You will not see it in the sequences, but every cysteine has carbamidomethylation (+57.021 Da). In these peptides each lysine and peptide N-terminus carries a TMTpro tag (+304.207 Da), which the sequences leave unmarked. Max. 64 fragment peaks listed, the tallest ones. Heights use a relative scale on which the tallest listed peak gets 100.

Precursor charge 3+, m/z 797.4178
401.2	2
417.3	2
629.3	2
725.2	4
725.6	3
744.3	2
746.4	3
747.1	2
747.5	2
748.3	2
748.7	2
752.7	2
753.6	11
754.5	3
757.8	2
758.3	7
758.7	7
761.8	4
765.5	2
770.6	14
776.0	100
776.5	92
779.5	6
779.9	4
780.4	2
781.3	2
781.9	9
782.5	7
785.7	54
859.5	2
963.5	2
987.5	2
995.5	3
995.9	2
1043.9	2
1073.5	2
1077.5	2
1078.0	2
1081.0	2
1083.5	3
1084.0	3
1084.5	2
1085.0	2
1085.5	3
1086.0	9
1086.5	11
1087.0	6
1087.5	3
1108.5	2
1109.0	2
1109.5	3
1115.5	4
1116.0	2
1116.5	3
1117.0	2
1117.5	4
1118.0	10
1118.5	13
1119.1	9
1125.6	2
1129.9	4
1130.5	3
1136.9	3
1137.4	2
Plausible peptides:
1) NGGNVLQMM(ox)YEKPER [tentative]
2) NGGNVLQM(ox)MYEKPER [doubtful]
Protein match: Deoxycytidine kinase (DCK, P27707)
Residues: 77-91
Protein's organism: Homo sapiens
Neutral mass: 2389.232 Da
Assignments (top candidate):
y3: 401.2
b5: 746.4
b11-H2O(2+): 770.6
b11(2+): 779.5
b7: 987.5
b8: 1118.5

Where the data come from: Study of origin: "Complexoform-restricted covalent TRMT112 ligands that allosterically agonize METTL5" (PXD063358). The sample originates from Homo sapiens. Experimental condition: strain: Ramos; material: cells; extract: streptavidin enrichment of probe-labelled proteins (protein-directed ABPP); method: TMT multiplex, MS3, Orbitrap; multiplexed conditions: DMSO or competitors FWG-1A, FWG-1B, FWG-2A, FWG-2B (50 µM, 3 h) followed by alkyne probes FWG-3A, FWG-3B, FWG-4A, FWG-4B (10 µM, 1 h); fraction: 09. The protein sample was treated with trypsin for digestion. The method of fragmentation was CID. Fragment tolerance: 0.5 m/z.